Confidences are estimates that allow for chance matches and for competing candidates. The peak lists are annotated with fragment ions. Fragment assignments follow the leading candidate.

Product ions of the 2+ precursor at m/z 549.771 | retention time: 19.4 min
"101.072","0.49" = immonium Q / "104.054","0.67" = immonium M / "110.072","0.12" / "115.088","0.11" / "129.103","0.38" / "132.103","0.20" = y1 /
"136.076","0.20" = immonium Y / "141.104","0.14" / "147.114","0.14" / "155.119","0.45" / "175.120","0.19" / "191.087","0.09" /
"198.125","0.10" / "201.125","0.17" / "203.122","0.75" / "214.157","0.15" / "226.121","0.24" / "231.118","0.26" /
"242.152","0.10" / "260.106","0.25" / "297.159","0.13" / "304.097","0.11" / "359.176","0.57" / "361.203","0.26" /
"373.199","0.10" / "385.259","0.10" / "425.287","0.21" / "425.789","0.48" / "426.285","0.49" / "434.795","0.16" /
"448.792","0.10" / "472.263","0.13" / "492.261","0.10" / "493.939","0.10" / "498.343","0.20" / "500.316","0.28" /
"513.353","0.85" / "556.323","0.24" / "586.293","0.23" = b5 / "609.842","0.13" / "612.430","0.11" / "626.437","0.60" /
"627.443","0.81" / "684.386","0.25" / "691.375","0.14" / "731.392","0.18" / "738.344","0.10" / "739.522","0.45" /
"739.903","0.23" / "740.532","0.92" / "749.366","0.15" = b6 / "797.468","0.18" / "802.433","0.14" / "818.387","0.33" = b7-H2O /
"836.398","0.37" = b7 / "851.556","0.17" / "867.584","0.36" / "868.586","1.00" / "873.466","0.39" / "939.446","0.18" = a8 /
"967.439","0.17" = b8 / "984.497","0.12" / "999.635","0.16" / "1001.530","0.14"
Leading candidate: RQTAEYSMI (90%)
Formula: C46H75N13O16S | Protein's organism: Acididesulfobacillus acetoxydans
Likely co-fragmented peptide: VMQILPIRK (2+), giving y1 147.11, b2 231.12, b3 359.18, b4 472.26, y4 513.35, y5 626.44, y6 739.52, y7 867.58

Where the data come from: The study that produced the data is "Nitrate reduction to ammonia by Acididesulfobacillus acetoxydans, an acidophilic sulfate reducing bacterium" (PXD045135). Material from Acididesulfobacillus acetoxydans was analysed. Conditions of this sample: strain: DSM 29876; material: cells; medium: anoxic basal medium with glycerol and yeast extract; time: mid-exponential phase; treatment: sulfate as electron acceptor (20 mM sulfate). Proteins were proteolysed with trypsin. The peptide ions were fragmented by HCD; the mass spectrometer was Orbitrap Exploris 480.